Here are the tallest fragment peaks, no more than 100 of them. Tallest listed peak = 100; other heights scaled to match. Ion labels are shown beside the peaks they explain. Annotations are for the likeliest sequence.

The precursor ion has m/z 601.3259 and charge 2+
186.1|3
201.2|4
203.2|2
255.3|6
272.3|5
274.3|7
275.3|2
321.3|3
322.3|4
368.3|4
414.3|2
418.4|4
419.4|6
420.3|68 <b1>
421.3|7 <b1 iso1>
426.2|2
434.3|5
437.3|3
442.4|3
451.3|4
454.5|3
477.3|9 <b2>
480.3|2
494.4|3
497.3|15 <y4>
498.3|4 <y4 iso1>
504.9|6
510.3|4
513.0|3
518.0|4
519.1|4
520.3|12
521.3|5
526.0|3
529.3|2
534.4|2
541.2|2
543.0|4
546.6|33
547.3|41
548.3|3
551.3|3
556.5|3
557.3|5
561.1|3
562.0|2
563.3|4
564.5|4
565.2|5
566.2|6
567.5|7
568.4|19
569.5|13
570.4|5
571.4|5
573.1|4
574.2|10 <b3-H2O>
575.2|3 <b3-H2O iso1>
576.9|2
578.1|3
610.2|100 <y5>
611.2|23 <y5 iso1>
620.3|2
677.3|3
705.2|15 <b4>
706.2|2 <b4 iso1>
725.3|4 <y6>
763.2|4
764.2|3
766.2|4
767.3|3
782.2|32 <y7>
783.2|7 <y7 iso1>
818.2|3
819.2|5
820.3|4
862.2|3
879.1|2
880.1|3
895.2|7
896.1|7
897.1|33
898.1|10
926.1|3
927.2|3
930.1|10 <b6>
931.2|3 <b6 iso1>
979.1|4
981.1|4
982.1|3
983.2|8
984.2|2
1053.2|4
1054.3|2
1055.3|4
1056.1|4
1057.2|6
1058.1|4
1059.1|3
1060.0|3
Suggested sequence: (+304.21)-DGDLPQPR
P(correct): 98%
Monoisotopic mass: 1200.6406 Da; Error: -2.8 ppm; Explained intensity: 41%; Bonds covered: 5 of 7; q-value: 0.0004; Observed mass: 1200.637 Da; Order taken from the database: P5-Q6, P7-R8

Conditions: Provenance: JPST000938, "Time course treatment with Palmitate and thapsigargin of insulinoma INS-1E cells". Sample: Rattus rattus. The sample: material: INS-1E insulinoma cells; strain: INS-1E. Digested with trypsin. Spectra from LTQ Orbitrap Velos, fragmentation method CID. Fragment m/z values are accurate only to about 0.5.